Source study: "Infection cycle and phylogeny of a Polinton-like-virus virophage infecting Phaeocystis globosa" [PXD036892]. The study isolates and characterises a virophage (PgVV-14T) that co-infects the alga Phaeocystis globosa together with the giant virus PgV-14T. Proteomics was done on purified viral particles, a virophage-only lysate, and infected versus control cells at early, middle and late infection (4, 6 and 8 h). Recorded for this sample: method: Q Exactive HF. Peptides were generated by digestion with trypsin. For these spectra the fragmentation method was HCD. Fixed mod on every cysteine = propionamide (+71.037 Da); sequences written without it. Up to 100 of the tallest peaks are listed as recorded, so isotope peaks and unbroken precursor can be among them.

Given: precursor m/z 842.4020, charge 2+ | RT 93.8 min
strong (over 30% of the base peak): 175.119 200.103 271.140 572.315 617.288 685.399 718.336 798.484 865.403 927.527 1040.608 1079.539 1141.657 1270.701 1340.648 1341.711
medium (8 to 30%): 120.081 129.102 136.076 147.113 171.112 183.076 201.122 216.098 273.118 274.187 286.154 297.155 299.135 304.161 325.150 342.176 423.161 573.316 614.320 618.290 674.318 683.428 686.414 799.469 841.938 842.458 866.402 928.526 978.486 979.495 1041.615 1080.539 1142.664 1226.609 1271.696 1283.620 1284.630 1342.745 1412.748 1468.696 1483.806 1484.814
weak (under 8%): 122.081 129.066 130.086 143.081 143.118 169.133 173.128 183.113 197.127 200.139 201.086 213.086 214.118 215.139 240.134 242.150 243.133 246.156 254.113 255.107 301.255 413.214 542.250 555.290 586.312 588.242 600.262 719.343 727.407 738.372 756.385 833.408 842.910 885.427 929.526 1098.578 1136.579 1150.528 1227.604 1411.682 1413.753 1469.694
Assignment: TNGAGGFTLFTPSEER
Certainty: very high, 99%
Modifications: none | Precursor mass error: -0.3 ppm | Bond coverage: 12 of 15 | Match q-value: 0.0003
Peak annotations:
y1 175.119
y2 304.161
y5 617.288
y6 718.336
y7 865.403
y8 978.486
y9 1079.539
y10 1226.609
y11 1283.620
y12 1340.648
y13 1411.682
y14 1468.696
b2 216.098
b3 273.118
y2-H2O 286.154
y5-NH3 600.262
b3-H2O 255.107
b7-NH3 588.242
immonium F 120.081
y5+i 618.290
y6+i 719.343
y7+i 866.402
y8+i 979.495
y9+i 1080.539
y10+i 1227.604
y11+i 1284.630
y14+i 1469.694